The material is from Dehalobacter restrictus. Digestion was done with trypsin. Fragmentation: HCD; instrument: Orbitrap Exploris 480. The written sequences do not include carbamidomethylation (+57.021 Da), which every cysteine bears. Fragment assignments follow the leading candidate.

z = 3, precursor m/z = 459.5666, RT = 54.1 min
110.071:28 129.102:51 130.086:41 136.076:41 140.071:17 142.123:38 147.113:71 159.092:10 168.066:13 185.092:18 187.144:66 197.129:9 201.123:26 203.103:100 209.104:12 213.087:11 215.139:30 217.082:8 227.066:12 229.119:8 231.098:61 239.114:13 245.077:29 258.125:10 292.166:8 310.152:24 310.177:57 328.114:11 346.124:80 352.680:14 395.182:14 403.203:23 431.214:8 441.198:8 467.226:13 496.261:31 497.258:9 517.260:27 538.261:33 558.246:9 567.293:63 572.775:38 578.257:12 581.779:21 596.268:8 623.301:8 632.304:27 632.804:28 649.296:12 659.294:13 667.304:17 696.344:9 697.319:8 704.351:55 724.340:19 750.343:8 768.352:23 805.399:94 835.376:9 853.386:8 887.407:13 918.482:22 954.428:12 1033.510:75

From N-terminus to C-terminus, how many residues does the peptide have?
Residues: 11.

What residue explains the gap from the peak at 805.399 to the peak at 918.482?
Observed difference: 113.083. Matching residue: leucine or isoleucine (L/I). Residue mass: 113.084.

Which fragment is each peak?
{"147.113": "y(1)", "310.177": "y(2)", "567.293": "y(4)", "704.351": "y(5)", "352.680": "y(5)++", "805.399": "y(6)", "403.203": "y(6)++", "918.482": "y(7)", "1033.510": "y(8)", "517.260": "y(8)++", "581.779": "y(9)++", "632.304": "y(10)++", "215.139": "b(2)", "129.102": "y(1)-H2O", "130.086": "y(1)-NH3", "292.166": "y(2)-H2O", "572.775": "y(9)-H2O++", "623.301": "y(10)-H2O++", "197.129": "b(2)-H2O", "441.198": "b(4)-H2O", "187.144": "a(2)", "201.123": "int(DI-CO)", "203.103": "int(TE-CO)", "209.104": "int(HA)", "213.087": "int(TE-H2O)", "217.082": "int(ED-CO)", "227.066": "int(ED-H2O)", "229.119": "int(DI)", "231.098": "int(TE)", "239.114": "int(TH)", "245.077": "int(ED)", "258.125": "int(AW)", "310.152": "int(THA)", "328.114": "int(TED-H2O)", "346.124": "int(TED)", "395.182": "int(HAW)", "467.226": "int(DITH)", "558.246": "int(HAWY)", "110.071": "imm(H)", "136.076": "imm(Y)", "159.092": "imm(W)", "632.804": "y(10)++ isotope"}

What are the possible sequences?
ITEDITHAWYK 99%

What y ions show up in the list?
y1, y2, y4, y5, y6, y7, y8, y9 and y10.